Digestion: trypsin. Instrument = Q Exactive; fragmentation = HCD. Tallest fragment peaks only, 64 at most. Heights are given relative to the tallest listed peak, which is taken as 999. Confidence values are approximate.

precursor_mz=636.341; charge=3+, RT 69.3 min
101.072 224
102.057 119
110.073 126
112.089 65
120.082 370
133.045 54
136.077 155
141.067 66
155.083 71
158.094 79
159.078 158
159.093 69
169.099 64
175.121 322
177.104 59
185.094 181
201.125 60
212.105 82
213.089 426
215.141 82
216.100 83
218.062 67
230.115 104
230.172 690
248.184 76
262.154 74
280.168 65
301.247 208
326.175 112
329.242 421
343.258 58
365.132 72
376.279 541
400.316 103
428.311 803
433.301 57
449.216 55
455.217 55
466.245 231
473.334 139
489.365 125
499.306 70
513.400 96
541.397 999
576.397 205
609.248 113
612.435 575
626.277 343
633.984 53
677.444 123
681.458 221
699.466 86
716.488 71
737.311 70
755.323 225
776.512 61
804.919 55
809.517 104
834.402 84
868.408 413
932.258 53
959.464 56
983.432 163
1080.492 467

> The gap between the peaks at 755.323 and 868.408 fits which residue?
Measured gap 113.085 versus residue mass 113.084: a match to leucine or isoleucine (L/I).

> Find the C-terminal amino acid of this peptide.
Arginine [R].

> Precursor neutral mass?
1906.001 Da; that is (m/z − 1.00728) times 3.

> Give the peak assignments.
175.121	y1
262.154	y2
466.245	y4
626.277	y5
755.323	y6
868.408	y7
983.432	y8
1080.492	y9
329.242	b1
428.311	b2
541.397	b3
612.435	b4
699.466	b5
158.094	y1-17
449.216	y4-17
609.248	y5-17
737.311	y6-18
681.458	b5-18
809.517	b6-18
301.247	a1
400.316	a2
513.400	a3
141.067	int AS-18
159.078	int AS
185.094	int PD-28
213.089	int PD
216.100	int SQ
218.062	int C[Carbamidomethyl]G
326.175	int PDL
365.132	int C[Carbamidomethyl]GF
455.217	int PDLE
101.072	immonium Q
102.057	immonium E
112.089	immonium R-17
120.082	immonium F
133.045	immonium C(cam)
230.172	tag ion

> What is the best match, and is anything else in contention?
[TMT6plex]-VVLASQPDLEC[Carbamidomethyl]GFSR
ID confidence: 99%

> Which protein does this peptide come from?
Cleavage and polyadenylation specificity factor subunit 2 (Cpsf2, O35218, Mus musculus), residues 325 to 339.

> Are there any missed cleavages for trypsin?
None present.